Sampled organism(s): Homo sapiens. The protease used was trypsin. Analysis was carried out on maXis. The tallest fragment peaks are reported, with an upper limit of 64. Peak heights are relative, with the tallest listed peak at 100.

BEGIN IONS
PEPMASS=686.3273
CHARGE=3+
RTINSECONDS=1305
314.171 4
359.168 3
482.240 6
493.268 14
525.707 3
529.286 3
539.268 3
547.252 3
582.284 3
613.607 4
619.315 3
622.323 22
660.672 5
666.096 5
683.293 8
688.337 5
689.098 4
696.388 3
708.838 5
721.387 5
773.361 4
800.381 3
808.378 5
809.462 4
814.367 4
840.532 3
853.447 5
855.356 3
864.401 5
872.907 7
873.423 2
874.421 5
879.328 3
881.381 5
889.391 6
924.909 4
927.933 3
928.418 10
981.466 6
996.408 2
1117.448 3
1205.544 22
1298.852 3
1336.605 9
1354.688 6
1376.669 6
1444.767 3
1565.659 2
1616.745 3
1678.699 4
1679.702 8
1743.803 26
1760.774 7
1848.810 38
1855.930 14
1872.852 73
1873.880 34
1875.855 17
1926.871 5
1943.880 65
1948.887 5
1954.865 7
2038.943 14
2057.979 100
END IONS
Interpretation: LAEQAERYDEMVESMKK (confidence 0.99)
Chemical formula: C86H141N23O31S2; Matched intensity: 37%; Bonds covered: 8 of 16; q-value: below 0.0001; Order taken from the database: A5-D9, E13-K17
Peak assignments: 1872.852 [y15], 1943.880 [y16], 1743.803 [y14], 1205.544 [b10], 622.323 [y5], 928.418 [y15-NH3²⁺], 981.466 [y8], 482.240 [y8-H2O²⁺], 1926.871 [y16-NH3], 721.387 [y6], 808.378 [y13²⁺], 314.171 [b3], 927.933 [y15-H2O²⁺]